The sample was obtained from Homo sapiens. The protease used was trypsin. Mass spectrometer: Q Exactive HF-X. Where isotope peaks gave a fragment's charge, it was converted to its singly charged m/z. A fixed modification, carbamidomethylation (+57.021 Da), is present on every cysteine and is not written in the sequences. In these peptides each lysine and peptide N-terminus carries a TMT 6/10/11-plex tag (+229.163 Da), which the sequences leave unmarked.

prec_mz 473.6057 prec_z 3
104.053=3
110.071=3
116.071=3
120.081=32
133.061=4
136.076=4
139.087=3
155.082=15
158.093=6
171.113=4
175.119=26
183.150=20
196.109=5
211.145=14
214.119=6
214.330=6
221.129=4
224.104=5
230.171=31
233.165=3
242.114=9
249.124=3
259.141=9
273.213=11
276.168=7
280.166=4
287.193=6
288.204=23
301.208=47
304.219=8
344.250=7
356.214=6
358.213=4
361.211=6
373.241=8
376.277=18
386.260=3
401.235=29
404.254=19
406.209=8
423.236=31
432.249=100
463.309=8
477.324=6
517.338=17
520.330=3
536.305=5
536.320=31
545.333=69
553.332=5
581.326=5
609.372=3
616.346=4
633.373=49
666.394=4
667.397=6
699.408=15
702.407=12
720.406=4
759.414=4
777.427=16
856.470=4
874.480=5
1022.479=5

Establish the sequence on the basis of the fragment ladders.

Given a precursor m/z of 473.6057 and a charge of 3+, the neutral mass equals 1417.795 Da.

The y ladder begins at 19.018 (water plus a proton) and is read from the C-terminus:
y1 175.119: +156.101 = R
y2 276.168: +101.049 = T
y3 423.236: +147.068 = F
y4 536.320: +113.084 = L/I
y5 633.373: +97.053 = P
y6 720.406: +87.033 = S
y7 777.427: +57.021 = G
y8 874.480: +97.053 = P
Interval from the last y ion to the full peptide (MH+): 544.32 = an unread stretch

Reading the b ions from the N-terminus, with a proton (1.007) as the start:
b1 301.208: +300.201 = A with the terminal +229.16
b2 432.249: +131.041 = M
b3 545.333: +113.084 = L/I
b5 699.408: +154.075 = a gap that may be G + P (this step gives no order)

Sequence matched: AMLPGSPLFTR (theoretical mass 1417.795 Da). Note that the steps do not separate L from I.

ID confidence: very high, 99%
Annotated peaks: 175.119 y(1)+ | 276.168 y(2)+ | 423.236 y(3)+ | 536.320 y(4)+ | 633.373 y(5)+ | 720.406 y(6)+ | 777.427 y(7)+ | 874.480 y(8)+ | 301.208 b(1)+ | 432.249 b(2)+ | 545.333 b(3)+ | 699.408 b(5)+ | 158.093 y(1)-NH3+ | 259.141 y(2)-NH3+ | 406.209 y(3)-NH3+ | 616.346 y(5)-NH3+ | 759.414 y(7)-H2O+ | 856.470 y(8)-H2O+ | 273.213 a(1)+ | 404.254 a(2)+ | 517.338 a(3)+ | 155.082 PG internal | 183.150 LP-CO internal | 211.145 LP internal | 221.129 FT-CO internal | 224.104 PGS-H2O internal | 242.114 PGS internal | 249.124 FT internal | 358.213 PLF internal | 104.053 imm. M | 120.081 imm. F | 230.171 whole tag